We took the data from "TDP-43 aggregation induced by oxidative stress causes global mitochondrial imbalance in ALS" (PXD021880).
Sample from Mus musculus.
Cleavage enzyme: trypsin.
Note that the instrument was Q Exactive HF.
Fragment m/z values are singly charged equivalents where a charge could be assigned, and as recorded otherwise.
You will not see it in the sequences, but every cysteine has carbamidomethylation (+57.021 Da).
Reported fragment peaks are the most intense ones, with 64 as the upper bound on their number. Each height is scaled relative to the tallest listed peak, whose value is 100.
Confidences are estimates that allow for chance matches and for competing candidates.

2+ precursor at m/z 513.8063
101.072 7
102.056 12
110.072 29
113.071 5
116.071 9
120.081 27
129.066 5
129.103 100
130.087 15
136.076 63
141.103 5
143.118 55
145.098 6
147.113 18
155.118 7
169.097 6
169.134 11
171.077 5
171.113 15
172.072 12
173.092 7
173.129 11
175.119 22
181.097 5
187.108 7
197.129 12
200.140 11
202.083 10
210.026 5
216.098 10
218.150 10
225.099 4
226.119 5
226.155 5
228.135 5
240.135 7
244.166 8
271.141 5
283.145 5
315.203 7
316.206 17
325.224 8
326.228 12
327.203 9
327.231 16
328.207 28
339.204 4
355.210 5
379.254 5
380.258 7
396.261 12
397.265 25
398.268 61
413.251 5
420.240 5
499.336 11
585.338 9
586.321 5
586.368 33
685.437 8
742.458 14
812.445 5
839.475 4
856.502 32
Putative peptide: GINGVSPKVR
Probability correct: 99%
Calculated monoisotopic mass: 1025.5982 Da; Bond coverage: 6 of 9; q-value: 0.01; Species: Mus musculus; Precursor neutral mass: 1025.598 Da
Peaks accounted for: {"143.12": "a2", "171.11": "b2", "175.12": "y1", "271.14": "NGV internal", "325.22": "PKV internal", "420.24": "y8-NH3^2", "499.34": "y4", "586.37": "y5", "685.44": "y6", "742.46": "y7", "839.48": "y8-NH3", "856.50": "y8"}